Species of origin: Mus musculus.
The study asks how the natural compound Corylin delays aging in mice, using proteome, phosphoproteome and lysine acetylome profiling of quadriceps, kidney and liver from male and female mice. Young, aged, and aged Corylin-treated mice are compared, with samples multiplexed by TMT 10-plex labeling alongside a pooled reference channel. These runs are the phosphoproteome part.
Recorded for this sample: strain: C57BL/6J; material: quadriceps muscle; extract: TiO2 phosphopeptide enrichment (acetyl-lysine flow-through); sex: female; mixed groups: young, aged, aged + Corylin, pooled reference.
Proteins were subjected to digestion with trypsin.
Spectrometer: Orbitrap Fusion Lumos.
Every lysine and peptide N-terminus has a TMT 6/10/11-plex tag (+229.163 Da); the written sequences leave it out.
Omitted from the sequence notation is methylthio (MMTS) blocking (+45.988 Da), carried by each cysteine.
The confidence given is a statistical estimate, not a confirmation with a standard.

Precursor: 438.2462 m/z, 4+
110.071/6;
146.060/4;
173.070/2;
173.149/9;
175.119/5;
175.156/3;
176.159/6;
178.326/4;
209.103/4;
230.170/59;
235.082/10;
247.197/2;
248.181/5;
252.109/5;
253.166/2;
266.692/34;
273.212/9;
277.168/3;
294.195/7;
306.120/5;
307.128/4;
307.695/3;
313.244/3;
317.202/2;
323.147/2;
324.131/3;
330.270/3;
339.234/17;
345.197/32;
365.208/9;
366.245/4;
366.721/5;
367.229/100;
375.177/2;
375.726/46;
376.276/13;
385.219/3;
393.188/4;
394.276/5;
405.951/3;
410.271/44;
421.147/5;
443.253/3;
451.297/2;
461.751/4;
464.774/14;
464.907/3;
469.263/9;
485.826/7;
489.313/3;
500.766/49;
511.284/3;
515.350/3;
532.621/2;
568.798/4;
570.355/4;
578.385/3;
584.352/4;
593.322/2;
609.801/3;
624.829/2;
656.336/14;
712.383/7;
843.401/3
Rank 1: DLRDVGDW(diox)RK
Match probability: 90%
Other possibilities: nothing close
Mods: dioxidation on W8
Elemental formula: C70[13C]8H126N20[15N]2O23
Calculated monoisotopic mass: 1748.9575 Da
From protein: Troponin I, fast skeletal muscle (Tnni2, P13412)
Residues: 154-163
Measured neutral mass: 1748.956 Da
Residues the ladder does not order: L2-R3
Labelled peaks:
110.071/6 = unassigned;
146.060/4 = unassigned;
173.070/2 = unassigned;
173.149/9 = unassigned;
175.119/5 = unassigned;
175.156/3 = unassigned;
176.159/6 = unassigned;
178.326/4 = unassigned;
209.103/4 = unassigned;
230.170/59 = tag ion;
235.082/10 = unassigned;
247.197/2 = unassigned;
248.181/5 = unassigned;
252.109/5 = unassigned;
253.166/2 = unassigned;
266.692/34 = y2 2+;
273.212/9 = unassigned;
277.168/3 = unassigned;
294.195/7 = unassigned;
306.120/5 = unassigned;
307.128/4 = unassigned;
307.695/3 = b3 2+;
313.244/3 = unassigned;
317.202/2 = a1;
323.147/2 = unassigned;
324.131/3 = unassigned;
330.270/3 = unassigned;
339.234/17 = unassigned;
345.197/32 = b1;
365.208/9 = b4 2+;
366.245/4 = unassigned;
366.721/5 = unassigned;
367.229/100 = unassigned;
375.177/2 = unassigned;
375.726/46 = y3 2+;
376.276/13 = y1;
385.219/3 = LRD internal;
393.188/4 = unassigned;
394.276/5 = unassigned;
405.951/3 = unassigned;
410.271/44 = unassigned;
421.147/5 = unassigned;
443.253/3 = b6 2+;
451.297/2 = unassigned;
461.751/4 = y5 2+;
464.774/14 = unassigned;
464.907/3 = unassigned;
469.263/9 = y9 3+;
485.826/7 = unassigned;
489.313/3 = unassigned;
500.766/49 = b7 2+;
511.284/3 = y6 2+;
515.350/3 = y2-NH3;
532.621/2 = unassigned;
568.798/4 = y7 2+;
570.355/4 = unassigned;
578.385/3 = unassigned;
584.352/4 = unassigned;
593.322/2 = unassigned;
609.801/3 = b8 2+;
624.829/2 = unassigned;
656.336/14 = unassigned;
712.383/7 = b4-NH3;
843.401/3 = unassigned